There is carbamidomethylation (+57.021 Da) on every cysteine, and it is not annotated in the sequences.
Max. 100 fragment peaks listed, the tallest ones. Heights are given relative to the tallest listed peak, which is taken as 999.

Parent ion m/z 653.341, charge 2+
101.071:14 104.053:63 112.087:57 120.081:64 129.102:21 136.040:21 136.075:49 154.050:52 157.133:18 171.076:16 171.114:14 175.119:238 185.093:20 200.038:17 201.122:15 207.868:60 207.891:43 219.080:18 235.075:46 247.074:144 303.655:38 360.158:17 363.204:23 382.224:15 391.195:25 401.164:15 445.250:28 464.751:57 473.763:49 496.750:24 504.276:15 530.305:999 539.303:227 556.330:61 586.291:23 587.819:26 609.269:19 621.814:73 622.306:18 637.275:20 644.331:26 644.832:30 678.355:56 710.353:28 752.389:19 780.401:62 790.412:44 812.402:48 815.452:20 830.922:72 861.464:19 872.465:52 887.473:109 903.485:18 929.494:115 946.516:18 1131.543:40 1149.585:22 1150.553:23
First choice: MDLGGYLPQRR
Assignment confidence: 99%
Modifications: none | Elemental formula: C56H92N18O16S | Calculated monoisotopic mass: 1304.6659 Da | Neutral mass: 1304.667 Da
Marked peaks:
101.071 imm Q
104.053 imm M
112.087 imm R-NH3
136.075 imm Y
171.114 int(LG)
175.119 y1+
219.080 a2+
247.074 b2+
360.158 b3+
391.195 int(LGGY)
445.250 y7++
473.763 y8++
530.305 y9++
539.303 y4-NH3+
556.330 y4+
587.819 y10++
644.331 p-H2O++
644.832 p-NH3++
815.452 y6-NH3+
872.465 y7-NH3+
929.494 y8-NH3+
946.516 y8+

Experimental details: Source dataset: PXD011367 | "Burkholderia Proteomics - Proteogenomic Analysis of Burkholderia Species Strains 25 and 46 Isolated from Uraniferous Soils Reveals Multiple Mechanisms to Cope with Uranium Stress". Organism: Burkholderia sp. H5.7(2011). Sample conditions: strain: SRS-46; genome: SAMN08567954; material: cells; treatment: untreated (no uranium); dose: 0 µM uranium; time: 1 day; medium: 4 M medium with 0.04% yeast extract. Proteolysis: trypsin. The instrument was Q Exactive.